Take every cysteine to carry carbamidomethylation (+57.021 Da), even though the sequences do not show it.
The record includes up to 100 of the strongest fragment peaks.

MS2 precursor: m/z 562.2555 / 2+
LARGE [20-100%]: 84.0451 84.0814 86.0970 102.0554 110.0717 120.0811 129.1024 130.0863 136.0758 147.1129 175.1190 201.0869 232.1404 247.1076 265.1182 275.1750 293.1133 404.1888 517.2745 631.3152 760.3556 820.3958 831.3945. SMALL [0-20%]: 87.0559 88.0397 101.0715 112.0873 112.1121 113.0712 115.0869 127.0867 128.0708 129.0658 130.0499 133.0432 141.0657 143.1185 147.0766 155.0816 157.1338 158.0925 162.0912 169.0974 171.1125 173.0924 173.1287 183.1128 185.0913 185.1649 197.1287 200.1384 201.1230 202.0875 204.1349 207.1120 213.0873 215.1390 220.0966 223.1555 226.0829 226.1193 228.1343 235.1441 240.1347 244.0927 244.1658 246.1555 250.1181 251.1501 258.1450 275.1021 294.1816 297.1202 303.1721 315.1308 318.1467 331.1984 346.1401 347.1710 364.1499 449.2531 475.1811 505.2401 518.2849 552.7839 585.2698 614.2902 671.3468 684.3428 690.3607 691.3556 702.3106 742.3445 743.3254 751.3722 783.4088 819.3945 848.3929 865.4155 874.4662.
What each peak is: y1 = 175.1190, y2 = 232.1404, y3 = 347.1710, y4 = 404.1888, y5 = 517.2745, y6 = 631.3152, y7 = 760.3556, y8 = 831.3945, b2 = 293.1133, b3 = 364.1499, y1-NH3 = 158.0925, y6-NH3 = 614.2902, y7-H2O = 742.3445, y7-NH3 = 743.3254, b2-H2O = 275.1021, b3-H2O = 346.1401, b4-H2O = 475.1811, b6-H2O = 702.3106, a1 = 102.0554, a2 = 265.1182, int IG-CO = 143.1185, int IG = 171.1125, int AE-CO = 173.0924, int NI-CO = 200.1384, int AE = 201.0869, int EN-H2O = 226.0829, int NI = 228.1343, int EN = 244.0927, int AEN-H2O = 297.1202, int AEN = 315.1308, imm E-H2O = 84.0451, imm L/I = 86.0970, imm N = 87.0559, imm D = 88.0397, imm R-NH3 = 112.0873, imm Y = 136.0758
Peptide call: EYAENIGDGR
Estimated confidence: confident
Modifications: none
Molecular formula: C46H70N14O19
Monoisotopic mass: 1122.4942 Da
Mass error: +2.0 ppm
Share of listed intensity explained: 57%
Bonds covered: 8 of 9
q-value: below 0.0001
Organism: Homo sapiens
Residues the ladder does not order: E1-Y2

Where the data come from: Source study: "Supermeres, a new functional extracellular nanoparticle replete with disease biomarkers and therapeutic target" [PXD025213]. Taxonomy: Homo sapiens. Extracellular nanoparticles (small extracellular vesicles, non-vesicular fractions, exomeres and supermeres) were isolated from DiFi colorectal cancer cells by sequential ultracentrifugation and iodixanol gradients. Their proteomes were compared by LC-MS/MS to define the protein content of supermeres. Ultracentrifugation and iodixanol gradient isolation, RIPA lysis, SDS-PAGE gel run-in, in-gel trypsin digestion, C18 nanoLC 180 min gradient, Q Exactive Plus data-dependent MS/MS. Protein digestion was performed with trypsin. Precursors were fragmented using HCD; instrument: Q Exactive Plus.